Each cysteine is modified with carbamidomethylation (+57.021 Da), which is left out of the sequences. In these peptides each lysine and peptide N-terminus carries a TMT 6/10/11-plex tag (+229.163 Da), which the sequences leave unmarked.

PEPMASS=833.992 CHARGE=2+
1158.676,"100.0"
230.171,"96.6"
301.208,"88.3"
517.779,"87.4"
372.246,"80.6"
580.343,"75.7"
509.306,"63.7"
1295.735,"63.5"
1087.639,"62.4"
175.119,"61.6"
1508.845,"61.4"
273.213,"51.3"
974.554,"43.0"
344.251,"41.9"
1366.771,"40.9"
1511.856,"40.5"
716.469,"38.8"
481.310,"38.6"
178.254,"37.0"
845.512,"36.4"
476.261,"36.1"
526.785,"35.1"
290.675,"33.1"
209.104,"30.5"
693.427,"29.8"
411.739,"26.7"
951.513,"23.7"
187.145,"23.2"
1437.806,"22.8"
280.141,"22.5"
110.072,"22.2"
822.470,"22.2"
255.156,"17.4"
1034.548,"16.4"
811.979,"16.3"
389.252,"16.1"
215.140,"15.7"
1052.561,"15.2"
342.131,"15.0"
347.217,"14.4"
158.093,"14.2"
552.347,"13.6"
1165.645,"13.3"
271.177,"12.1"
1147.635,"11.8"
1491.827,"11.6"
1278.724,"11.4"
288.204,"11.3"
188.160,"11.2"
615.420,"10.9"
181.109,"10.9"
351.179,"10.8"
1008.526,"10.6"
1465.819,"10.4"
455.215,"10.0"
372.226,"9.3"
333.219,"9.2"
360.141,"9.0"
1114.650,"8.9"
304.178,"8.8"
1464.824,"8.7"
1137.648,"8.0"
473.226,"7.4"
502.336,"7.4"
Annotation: y1 = 175.119 | y2 = 288.204 | y3 = 389.252 | y4 = 502.336 | y5 = 615.420 | y6 = 716.469 | y7 = 845.512 | y8 = 974.554 | y9 = 1087.639 | y10 = 1158.676 | y11 = 1295.735 | y12 = 1366.771 | b1 = 301.208 | b2 = 372.246 | b3 = 509.306 | b4 = 580.343 | b5 = 693.427 | b6 = 822.470 | b6^2+ = 411.739 | b7 = 951.513 | b7^2+ = 476.261 | b8 = 1052.561 | b8^2+ = 526.785 | b9 = 1165.645 | b10 = 1278.724 | y1-NH3 = 158.093 | y2-NH3 = 271.177 | y3-NH3 = 372.226 | b8-H2O = 1034.548 | b8-H2O^2+ = 517.779 | b9-H2O = 1147.635 | a1 = 273.213 | a2 = 344.251 | a3 = 481.310 | a4 = 552.347 | a9 = 1137.648 | internal AH-CO = 181.109 | internal TL-CO = 187.145 | internal AH = 209.104 | internal TL = 215.140 | internal AHA = 280.141 | internal EET-H2O = 342.131 | internal EET = 360.141 | internal IEET = 473.226 | imm H = 110.072 | whole tag = 230.171
Top hit: AAHAIEETLITIR
Reliability: 99%
Modified residues: only the fixed ones | Formula: C71[13C]4H128N19[15N]O22 | Calculated monoisotopic mass: 1665.9617 Da | Bond coverage: 12 of 12 | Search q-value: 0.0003 | Protein: Amidohydrolase (Dhaf_4224, B8FUG1) | Location: 8-20 | Protein's organism: Desulfitobacterium hafniense | Stretches of unproven order: none

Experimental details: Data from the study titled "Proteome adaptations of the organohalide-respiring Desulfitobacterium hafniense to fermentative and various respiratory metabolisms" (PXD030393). Sample species: Desulfitobacterium hafniense DCB-2. The sample was digested using trypsin. Setup: Orbitrap Fusion Lumos, HCD.